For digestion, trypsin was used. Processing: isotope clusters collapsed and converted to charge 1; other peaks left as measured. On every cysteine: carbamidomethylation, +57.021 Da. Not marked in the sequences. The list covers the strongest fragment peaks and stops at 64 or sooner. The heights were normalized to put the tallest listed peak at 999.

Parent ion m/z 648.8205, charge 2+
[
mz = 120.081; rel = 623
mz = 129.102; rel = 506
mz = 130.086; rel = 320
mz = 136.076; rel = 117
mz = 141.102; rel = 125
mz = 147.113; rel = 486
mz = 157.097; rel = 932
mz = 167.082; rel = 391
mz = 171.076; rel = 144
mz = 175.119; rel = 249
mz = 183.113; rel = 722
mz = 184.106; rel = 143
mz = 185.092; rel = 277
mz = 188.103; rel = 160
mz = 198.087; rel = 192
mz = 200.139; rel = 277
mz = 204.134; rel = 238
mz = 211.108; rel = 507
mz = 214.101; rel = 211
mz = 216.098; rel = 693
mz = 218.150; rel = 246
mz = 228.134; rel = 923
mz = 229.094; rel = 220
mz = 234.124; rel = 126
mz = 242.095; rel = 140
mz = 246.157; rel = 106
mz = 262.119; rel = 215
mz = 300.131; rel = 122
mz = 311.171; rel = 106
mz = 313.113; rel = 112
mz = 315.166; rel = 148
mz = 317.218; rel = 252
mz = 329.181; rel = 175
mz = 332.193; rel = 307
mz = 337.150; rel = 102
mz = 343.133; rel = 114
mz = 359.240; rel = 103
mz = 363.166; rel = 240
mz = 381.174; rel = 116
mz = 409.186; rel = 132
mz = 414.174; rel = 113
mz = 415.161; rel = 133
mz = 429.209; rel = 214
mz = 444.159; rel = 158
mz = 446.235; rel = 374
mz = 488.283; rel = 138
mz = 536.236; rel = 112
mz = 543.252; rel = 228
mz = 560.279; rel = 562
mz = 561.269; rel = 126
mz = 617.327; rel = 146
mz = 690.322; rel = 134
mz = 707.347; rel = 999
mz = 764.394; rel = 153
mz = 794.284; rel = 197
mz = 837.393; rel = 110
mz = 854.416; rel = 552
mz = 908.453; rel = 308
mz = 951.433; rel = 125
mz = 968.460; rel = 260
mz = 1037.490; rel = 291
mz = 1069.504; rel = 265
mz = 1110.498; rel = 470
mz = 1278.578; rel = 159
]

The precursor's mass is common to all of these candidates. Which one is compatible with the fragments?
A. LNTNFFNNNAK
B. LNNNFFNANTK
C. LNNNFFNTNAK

Candidate A, LNTNFFNNNAK. b and y ions matched: 11 for A, 3 for B and 5 for C.

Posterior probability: 99%
What each peak is:
120.081: immonium F
129.102: y1-H2O
130.086: y1-NH3
147.113: y1
188.103: NT-CO internal
198.087: NT-H2O internal
200.139: a2
211.108: b2-NH3
216.098: NT internal
218.150: y2
228.134: b2
229.094: NN internal
234.124: NF-CO internal
262.119: NF internal
300.131: NNA internal
311.171: b3-H2O
315.166: y3-NH3
329.181: b3
332.193: y3
343.133: NNN internal
363.166: TNF internal
409.186: NFF internal
414.174: NNNA internal
429.209: y4-NH3
446.235: y4
543.252: y5-NH3
560.279: y5
690.322: y6-NH3
707.347: y6
837.393: y7-NH3
854.416: y7
951.433: y8-NH3
968.460: y8
1069.504: y9